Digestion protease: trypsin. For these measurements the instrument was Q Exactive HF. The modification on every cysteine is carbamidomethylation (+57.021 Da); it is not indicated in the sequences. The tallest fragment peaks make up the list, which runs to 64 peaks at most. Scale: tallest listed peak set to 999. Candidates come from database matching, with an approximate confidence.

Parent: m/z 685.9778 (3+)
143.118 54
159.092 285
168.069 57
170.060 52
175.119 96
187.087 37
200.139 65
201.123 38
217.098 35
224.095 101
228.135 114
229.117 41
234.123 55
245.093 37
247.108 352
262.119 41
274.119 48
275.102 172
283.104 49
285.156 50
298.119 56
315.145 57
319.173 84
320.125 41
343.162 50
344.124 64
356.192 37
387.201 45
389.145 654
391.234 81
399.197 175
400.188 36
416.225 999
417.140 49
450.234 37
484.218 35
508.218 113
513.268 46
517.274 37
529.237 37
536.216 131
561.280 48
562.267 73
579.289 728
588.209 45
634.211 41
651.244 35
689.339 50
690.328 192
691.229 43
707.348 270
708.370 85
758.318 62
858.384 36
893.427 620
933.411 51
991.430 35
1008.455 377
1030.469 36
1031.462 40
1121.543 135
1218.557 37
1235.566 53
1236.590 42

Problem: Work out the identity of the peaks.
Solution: 159.092 (imm(W)); 175.119 (y1+); 200.139 (int LN-CO); 201.123 (int LD-CO); 228.135 (int LN); 229.117 (int LD); 234.123 (int NF-CO); 247.108 (a2+); 262.119 (int NF); 275.102 (b2+); 285.156 (int GLN); 315.145 (int WQ); 319.173 (y3+); 320.125 (int FDG); 343.162 (int NLD); 389.145 (b3+); 399.197 (y4-NH3+); 416.225 (y4+); 508.218 (a4+); 529.237 (int NLDW); 536.216 (b4+); 562.267 (y5-NH3+); 579.289 (y5+); 634.211 (b5-NH3+); 651.244 (b5+); 689.339 (y6-H2O+); 690.328 (y6-NH3+); 691.229 (b6-NH3+); 707.348 (y6+); 893.427 (y7+); 991.430 (y8-NH3+); 1008.455 (y8+); 1030.469 (b9-H2O+); 1121.543 (y9+); 1218.557 (y10-NH3+)

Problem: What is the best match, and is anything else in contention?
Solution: (-17.03)-QYNFDGLNLDWQYPGSR - 99%

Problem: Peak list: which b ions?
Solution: b2, b3, b4 and b5.

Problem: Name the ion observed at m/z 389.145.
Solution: The peak at m/z 389.145 belongs to b3+, i.e. the first 3 residues (QYN), charge 1+.

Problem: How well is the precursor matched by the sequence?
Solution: A theoretical m/z of 685.9780 puts the error at -0.3 ppm.

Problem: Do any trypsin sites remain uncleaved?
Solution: The peptide contains none.